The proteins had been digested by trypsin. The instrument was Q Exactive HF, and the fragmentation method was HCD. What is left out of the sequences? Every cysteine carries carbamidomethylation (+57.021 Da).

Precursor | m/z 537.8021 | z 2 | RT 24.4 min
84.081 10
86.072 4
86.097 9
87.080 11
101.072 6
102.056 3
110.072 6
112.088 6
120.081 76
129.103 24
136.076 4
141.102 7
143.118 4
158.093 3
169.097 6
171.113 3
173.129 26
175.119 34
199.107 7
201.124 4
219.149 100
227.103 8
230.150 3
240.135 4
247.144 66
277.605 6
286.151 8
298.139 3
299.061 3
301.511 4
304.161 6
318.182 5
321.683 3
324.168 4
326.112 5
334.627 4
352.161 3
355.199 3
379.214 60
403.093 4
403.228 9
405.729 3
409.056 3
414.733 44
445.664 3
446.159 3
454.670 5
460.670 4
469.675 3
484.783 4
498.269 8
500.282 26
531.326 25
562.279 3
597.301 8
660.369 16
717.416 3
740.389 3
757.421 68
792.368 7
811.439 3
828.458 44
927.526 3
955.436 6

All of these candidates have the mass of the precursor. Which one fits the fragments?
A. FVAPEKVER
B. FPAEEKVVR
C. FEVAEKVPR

A. Number of matched b and y ions: 12 for A, 2 for B and 2 for C.

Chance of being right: 0.99
Peaks accounted for:
84.081,immonium K-NH3
102.056,immonium E
112.088,immonium R-NH3
120.081,immonium F
141.102,int AP-CO
143.118,int VA-CO
158.093,y1-NH3
169.097,int AP
171.113,int VA
175.119,y1
199.107,int PE-CO
219.149,a2
227.103,int PE
247.144,b2
286.151,y2-H2O
298.139,int APE
304.161,y2
318.182,b3
321.683,y5-H2O++
355.199,int PEK
379.214,y6++
403.228,y3
405.729,y7-H2O++
414.733,y7++
531.326,y4
660.369,y5
740.389,y6-NH3
757.421,y6
811.439,y7-NH3
828.458,y7
927.526,y8